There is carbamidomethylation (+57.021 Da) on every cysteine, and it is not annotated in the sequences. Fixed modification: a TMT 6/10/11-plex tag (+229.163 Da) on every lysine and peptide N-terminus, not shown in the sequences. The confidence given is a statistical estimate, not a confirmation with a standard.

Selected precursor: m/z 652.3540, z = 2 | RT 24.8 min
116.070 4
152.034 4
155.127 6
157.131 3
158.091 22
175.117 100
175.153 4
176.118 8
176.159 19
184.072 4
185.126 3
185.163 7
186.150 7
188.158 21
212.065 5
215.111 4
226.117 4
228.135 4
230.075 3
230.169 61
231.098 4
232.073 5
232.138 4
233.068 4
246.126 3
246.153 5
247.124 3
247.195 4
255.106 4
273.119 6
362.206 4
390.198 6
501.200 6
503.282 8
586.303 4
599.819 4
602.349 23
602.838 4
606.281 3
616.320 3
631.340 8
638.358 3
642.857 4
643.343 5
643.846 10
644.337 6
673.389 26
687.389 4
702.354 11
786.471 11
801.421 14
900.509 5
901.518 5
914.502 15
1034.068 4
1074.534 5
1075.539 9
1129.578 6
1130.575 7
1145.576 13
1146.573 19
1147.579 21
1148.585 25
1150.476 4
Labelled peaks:
- int AI-CO, 157.131
- y1-NH3, 158.091
- y1, 175.117
- int AI, 185.126
- int IN, 228.135
- int ND, 230.075
- tag ion, 230.169
- y2-NH3, 273.119
- a1, 362.206
- b1, 390.198
- y4-NH3, 501.200
- b2, 503.282
- b3, 602.349
- parent-H2O 2+, 643.343
- parent-NH3 2+, 643.846
- b4, 673.389
- y6, 702.354
- b5, 786.471
- y7, 801.421
- b6, 900.509
- y8, 914.502
- b8, 1129.578
- b8 isotope, 1130.575
Ranked matches:
  CIVAINNDR (prob. 0.99)
Chemical formula: C51[13C]4H95N16[15N]O17S; Explained intensity: 56%; Backbone bonds with an ion: 7 of 8; Residues whose order the peaks leave open: N7-D8

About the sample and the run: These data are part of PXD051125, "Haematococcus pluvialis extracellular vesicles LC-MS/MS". The sample: organism: Haematococcus pluvialis; material: extracellular vesicles from culture medium; treatment: high light (350 µmol/m2/s) and sodium acetate (45 mM) stress; extract: exosome protein extraction kit, tryptic peptides; method: TMT labelling, HPLC fractionation, LC-MS/MS. Protease for the digest: trypsin.